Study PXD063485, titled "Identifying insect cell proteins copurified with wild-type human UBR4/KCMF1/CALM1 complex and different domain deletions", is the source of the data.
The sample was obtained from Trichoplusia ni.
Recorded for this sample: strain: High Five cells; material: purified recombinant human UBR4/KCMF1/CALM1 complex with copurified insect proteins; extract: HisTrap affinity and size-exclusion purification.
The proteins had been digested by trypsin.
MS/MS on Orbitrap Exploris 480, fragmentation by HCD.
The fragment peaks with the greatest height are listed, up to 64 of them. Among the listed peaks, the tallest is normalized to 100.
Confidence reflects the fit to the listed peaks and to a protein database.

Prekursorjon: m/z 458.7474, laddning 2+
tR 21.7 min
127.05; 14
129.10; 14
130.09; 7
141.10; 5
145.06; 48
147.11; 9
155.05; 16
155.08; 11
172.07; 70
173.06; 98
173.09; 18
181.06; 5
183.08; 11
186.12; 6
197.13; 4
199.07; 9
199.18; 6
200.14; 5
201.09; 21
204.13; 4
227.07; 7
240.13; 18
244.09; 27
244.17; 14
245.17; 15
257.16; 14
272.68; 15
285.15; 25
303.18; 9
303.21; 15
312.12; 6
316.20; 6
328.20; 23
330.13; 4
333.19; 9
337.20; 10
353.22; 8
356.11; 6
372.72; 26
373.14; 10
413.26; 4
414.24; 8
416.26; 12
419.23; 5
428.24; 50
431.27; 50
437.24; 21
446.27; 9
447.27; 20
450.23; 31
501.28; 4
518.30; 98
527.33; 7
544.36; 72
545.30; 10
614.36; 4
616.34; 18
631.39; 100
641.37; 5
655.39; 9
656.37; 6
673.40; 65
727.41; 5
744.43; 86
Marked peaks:
147.11  y1+
303.21  y2+
431.27  y3+
544.36  y4+
272.68  y4++
673.40  y5+
337.20  y5++
744.43  y6+
372.72  y6++
173.06  b1+
244.09  b2+
373.14  b3+
129.10  y1-H2O+
130.09  y1-NH3+
413.26  y3-H2O+
414.24  y3-NH3+
527.33  y4-NH3+
655.39  y5-H2O+
656.37  y5-NH3+
328.20  y5-H2O++
727.41  y6-NH3+
145.06  a1+
450.23  prec-NH3++
173.09  int AE-CO
183.08  int AE-H2O
201.09  int AE
Matches: {"[+43.0058]-EAEIQRK": "90%"}
Mods: carbamylation on the N-terminus; Molecular formula: C37H65N13O14; Theoretical neutral mass: 915.4774 Da; Share of listed intensity explained: 52%; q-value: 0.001; From protein: Eukaryotic translation initiation factor 3 subunit A (LOC113502878, A0A7E5WI27); Protein positions: 877-883; Taxon: Trichoplusia ni; Observed mass: 915.480 Da; Residues the ladder does not order: none